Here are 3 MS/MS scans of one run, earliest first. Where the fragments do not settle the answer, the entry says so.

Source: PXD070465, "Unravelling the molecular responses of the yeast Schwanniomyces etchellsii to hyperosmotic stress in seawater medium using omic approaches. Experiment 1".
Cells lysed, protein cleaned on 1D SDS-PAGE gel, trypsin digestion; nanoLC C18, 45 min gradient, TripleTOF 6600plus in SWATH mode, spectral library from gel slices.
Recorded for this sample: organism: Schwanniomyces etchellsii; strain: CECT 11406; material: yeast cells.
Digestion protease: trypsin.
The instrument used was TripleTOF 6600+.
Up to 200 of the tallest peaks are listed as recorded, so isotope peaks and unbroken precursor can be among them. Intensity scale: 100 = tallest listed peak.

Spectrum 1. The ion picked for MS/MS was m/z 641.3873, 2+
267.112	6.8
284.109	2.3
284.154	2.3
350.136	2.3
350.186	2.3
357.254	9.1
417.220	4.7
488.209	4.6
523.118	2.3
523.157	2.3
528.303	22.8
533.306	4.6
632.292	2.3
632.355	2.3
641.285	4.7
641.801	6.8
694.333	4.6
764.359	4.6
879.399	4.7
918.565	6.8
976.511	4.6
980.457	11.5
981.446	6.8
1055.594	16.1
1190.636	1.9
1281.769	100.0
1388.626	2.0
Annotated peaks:
357.254	y3+
1055.594	y8+
528.303	y8++
1281.769	precursor+
Potential peptides:
#1 LIHEYRIPLK - about even

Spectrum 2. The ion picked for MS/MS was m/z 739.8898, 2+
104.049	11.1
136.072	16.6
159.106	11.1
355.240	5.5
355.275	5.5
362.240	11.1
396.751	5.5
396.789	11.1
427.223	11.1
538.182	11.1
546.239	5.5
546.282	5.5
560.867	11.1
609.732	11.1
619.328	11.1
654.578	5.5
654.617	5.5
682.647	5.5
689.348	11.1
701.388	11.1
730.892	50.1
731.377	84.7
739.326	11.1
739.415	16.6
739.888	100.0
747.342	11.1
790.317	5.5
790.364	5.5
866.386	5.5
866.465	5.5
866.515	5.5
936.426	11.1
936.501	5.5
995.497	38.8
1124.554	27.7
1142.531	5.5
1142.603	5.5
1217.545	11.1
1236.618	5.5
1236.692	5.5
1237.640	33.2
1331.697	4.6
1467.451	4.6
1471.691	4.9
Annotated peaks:
362.240	y3+
866.465	y7+
995.497	y8+
1124.554	y9+
1237.640	y10+
619.328	y10++
355.240	b3+
701.388	y6-H2O+
730.892	precursor-H2O++
731.377	precursor-NH3++
Potential peptides:
#1 QLIEEFVEESKK - highly likely

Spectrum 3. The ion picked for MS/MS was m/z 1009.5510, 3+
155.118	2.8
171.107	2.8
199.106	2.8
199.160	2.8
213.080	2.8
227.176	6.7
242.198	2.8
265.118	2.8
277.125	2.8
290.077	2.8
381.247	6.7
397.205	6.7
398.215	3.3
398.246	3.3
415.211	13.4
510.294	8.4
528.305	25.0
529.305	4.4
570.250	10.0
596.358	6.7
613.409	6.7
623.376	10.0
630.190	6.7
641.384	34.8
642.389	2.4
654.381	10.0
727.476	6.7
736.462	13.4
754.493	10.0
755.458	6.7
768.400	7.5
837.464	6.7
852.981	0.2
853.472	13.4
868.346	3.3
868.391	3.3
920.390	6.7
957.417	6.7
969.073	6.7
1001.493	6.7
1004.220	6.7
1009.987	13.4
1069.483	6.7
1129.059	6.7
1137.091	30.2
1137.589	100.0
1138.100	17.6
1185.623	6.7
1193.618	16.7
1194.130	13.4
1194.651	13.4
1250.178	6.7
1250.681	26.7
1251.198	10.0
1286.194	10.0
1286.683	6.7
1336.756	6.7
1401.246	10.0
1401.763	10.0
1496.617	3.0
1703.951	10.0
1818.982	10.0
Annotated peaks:
768.400	y7+
1703.951	y16+
1818.982	y17+
1137.091	y21++
1193.618	y22++
1250.178	y23++
227.176	b2+
528.305	b5+
641.384	b6+
510.294	b5-H2O+
623.376	b6-H2O+
736.462	b7-H2O+
529.305	b5+ 13C
642.389	b6+ 13C
1194.130	y22++ 13C
Potential peptides:
#1 LLTEALIPEIDDPKTGKPIDVDNVAPPR - highly likely